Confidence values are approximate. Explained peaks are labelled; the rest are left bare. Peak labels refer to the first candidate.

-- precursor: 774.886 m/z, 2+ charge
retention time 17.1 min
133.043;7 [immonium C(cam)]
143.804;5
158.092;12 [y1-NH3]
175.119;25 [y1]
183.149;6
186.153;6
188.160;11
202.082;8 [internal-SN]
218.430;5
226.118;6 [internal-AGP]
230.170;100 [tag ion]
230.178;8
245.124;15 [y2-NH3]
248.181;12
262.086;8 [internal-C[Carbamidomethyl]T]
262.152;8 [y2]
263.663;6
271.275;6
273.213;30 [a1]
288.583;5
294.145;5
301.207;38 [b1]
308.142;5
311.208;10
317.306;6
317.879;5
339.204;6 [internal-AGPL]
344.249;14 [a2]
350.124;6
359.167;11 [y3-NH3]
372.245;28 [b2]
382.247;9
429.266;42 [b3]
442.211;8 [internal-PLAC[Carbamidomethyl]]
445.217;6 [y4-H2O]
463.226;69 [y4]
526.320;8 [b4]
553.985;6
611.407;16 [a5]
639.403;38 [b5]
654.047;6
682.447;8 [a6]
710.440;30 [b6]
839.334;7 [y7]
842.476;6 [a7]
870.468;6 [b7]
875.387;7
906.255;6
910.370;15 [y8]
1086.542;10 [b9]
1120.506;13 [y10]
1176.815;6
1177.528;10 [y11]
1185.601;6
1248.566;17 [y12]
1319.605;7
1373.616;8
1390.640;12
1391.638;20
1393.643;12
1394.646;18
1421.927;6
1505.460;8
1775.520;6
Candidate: [TMT6plex]-AAGPLAC[Carbamidomethyl]TDSNSR
P(correct): 0.99
PTMs: a TMT 6/10/11-plex tag on the N-terminus and carbamidomethylation on C7 | Chemical formula: C59[13C]4H106N19[15N]O23S | Cleavages seen: 10 of 12 | Residues the ladder does not order: T8-D9, S10-N11

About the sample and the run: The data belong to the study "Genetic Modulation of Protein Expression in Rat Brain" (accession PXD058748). The sample was prepared from Rattus norvegicus. Proteolysis: trypsin. Note that the data were acquired on Orbitrap Fusion with HCD fragmentation.